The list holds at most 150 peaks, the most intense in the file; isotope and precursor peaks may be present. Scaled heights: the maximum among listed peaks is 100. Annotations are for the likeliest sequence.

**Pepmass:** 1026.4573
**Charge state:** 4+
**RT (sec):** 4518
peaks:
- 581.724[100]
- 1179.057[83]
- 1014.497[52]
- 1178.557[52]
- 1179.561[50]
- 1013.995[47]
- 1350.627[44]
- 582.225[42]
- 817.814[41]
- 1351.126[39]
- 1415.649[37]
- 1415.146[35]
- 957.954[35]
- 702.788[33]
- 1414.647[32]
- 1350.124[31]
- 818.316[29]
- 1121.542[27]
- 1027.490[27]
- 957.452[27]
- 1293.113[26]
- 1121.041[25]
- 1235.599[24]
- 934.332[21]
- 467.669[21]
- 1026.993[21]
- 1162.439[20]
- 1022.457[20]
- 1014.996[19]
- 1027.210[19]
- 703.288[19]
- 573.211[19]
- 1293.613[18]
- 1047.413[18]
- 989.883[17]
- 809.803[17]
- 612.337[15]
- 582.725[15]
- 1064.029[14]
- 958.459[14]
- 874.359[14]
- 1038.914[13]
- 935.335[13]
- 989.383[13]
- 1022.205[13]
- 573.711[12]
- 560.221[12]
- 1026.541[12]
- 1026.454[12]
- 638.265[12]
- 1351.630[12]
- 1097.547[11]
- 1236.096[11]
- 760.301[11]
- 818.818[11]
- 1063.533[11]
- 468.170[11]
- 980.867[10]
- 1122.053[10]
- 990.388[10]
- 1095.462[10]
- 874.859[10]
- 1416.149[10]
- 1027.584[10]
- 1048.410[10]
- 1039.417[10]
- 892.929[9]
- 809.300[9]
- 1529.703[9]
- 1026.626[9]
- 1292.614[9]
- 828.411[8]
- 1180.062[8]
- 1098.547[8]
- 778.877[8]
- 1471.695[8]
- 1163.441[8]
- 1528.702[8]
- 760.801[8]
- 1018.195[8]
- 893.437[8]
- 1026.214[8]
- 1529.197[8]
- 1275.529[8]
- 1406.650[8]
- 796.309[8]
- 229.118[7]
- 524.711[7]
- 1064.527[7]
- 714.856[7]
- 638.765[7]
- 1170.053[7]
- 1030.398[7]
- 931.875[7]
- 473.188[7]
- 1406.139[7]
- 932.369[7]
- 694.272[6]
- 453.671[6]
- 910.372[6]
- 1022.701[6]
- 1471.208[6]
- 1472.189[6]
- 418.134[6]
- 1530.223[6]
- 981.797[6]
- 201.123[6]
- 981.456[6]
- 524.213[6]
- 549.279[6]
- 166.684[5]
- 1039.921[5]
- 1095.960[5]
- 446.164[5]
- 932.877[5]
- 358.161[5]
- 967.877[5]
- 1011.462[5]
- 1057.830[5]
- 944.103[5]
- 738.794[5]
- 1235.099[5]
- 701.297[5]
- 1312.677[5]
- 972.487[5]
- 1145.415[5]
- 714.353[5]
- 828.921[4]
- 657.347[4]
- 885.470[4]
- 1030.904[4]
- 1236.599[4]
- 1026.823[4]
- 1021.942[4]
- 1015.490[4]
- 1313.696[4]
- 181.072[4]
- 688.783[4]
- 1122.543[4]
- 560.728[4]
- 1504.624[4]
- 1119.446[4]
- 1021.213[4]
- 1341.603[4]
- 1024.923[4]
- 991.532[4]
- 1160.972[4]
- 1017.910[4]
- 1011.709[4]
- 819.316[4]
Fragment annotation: 612.34: y6; 885.47: y9 +TTA; 1097.55: y11 +PD; 549.28: y11++; 1312.68: y13 +SK; 714.35: y14++ +D; 778.88: y15++ +E; 828.41: y16++ +V; 892.93: y17++ +E; 957.45: y18++ +E; 1014.00: y19++ +I; 1063.53: y20++ +V; 1121.04: y21++ +D; 1178.56: y22++ +D; 1235.10: y23++ +L; 1292.61: y24++ +D; 1350.12: y25++ +D; 1414.65: y26++ +E; 1528.70: y28++ +DI; 181.07: b1 +(carb)-H; 418.13: b7++; 934.33: b8 +V; 467.67: b8++; 1047.41: b9 +I; 524.21: b9++; 1162.44: b10 +D; 581.72: b10++; 1275.53: b11 +I; 638.27: b11++; 702.79: b12++ +E; 760.30: b13++ +D; 817.81: b14++ +D; 874.36: b15++ +L; 931.88: b16++ +D; 989.38: b17++ +D; 1038.91: b18++ +V; 1095.46: b19++ +I; 1170.05: y22-NH3++; 1341.60: y25-NH3++; 1406.14: y26-NH3++; 1022.21: p-NH3++++; 1026.45: p++++; 201.12: ID-CO internal; 229.12: ID internal; 358.16: DIE internal; 473.19: DIED internal; 468.17: b8++ M+1; 524.71: b9++ M+1; 582.23: b10++ M+1; 582.73: b10++ M+2; 638.77: b11++ M+1; 703.29: b12++ M+1; 714.86: y14++ M+1; 760.80: b13++ M+1; 818.32: b14++ M+1; 818.82: b14++ M+2; 819.32: b14++ M+3; 874.86: b15++ M+1; 893.44: y17++ M+1; 932.37: b16++ M+1; 932.88: b16++ M+2; 935.34: b8 M+1; 957.95: y18++ M+1; 958.46: y18++ M+2; 989.88: b17++ M+1; 990.39: b17++ M+2; 1014.50: y19++ M+1; 1015.00: y19++ M+2; 1015.49: y19++ M+3; 1022.46: p-NH3++++ M+1; 1022.70: p-NH3++++ M+2; 1039.42: b18++ M+1; 1039.92: b18++ M+2; 1048.41: b9 M+1; 1064.03: y20++ M+1; 1064.53: y20++ M+2; 1095.96: b19++ M+1; 1098.55: y11 M+1; 1121.54: y21++ M+1; 1122.05: y21++ M+2; 1163.44: b10 M+1; 1179.06: y22++ M+1; 1179.56: y22++ M+2; 1180.06: y22++ M+3; 1350.63: y25++ M+1; 1351.13: y25++ M+2; 1351.63: y25++ M+3; 1406.65: y26-NH3++ M+1; 1415.15: y26++ M+1; 1415.65: y26++ M+2; 1416.15: y26++ M+3; 1529.20: y28++ M+1; 1529.70: y28++ M+2
Proposed peptide: (carb)-HDGHDDDVIDIEDDLDDVIEEVEDSKPDTTAPPSSPK
How sure: 99%
Next best: none
Modified residues: carbamylation on the N-terminus
Chemical formula: C170H260N44O74
Calculated mass: 4101.7934 Da
Bonds covered: 22 of 36
Protein: Calnexin (CANX, P27824)
Location: 21-57
Species: Homo sapiens
Measured neutral mass: 4101.800 Da
Residues the ladder does not order: D2-D7, S25-K26, P27-D28, T29-A31, P32-K37

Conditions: Sample: Homo sapiens. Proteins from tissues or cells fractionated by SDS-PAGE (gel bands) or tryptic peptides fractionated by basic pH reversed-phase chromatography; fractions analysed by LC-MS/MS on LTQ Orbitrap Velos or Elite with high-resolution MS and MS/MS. Experimental condition: clinical group: histologically normal; time: adult; material: kidney; extract: basic reversed-phase peptide fractionation; method: basic reversed-phase fractionation, LTQ Orbitrap Velos; fraction: 04. Fragmentation type: HCD.